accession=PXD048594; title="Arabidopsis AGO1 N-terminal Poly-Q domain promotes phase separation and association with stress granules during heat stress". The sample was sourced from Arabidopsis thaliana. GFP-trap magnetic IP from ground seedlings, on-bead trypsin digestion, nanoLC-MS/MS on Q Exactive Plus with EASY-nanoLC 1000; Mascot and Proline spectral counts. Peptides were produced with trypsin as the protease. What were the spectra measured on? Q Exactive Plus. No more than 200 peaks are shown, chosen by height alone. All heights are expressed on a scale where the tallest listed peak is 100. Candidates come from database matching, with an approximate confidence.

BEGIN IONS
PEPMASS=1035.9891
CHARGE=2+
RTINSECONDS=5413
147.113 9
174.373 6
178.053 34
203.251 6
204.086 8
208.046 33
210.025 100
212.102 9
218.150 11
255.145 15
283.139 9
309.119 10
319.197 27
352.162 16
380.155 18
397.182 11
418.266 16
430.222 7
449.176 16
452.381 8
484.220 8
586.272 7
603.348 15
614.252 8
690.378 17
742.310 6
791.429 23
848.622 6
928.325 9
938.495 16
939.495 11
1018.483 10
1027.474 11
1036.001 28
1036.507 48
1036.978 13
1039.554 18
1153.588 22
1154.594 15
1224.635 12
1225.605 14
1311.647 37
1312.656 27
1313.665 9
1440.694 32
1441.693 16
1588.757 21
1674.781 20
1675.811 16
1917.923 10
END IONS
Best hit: GPGANSFESANTFTSGQVTAK (confidence 99%)
Formula: C88H135N25O33; Precursor mass error: -0.9 ppm; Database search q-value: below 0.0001; Precursor neutral mass: 2069.964 Da
Ions assigned:
ion	m/z
y1	147.113
y2	218.150
y3	319.197
y4	418.266
y6	603.348
y7	690.378
y8	791.429
y9	938.495
y10	1039.554
y11	1153.588
y12	1224.635
y13	1311.647
y14	1440.694
y16	1674.781
b3	212.102
b4	283.139
b5	397.182
b6	484.220
b5-17	380.155
b7-17	614.252
b8-18	742.310
a4	255.145
parent-17(2+)	1027.474
y9 iso1	939.495
y11 iso1	1154.594
y13 iso1	1312.656
y13 iso2	1313.665
y14 iso1	1441.693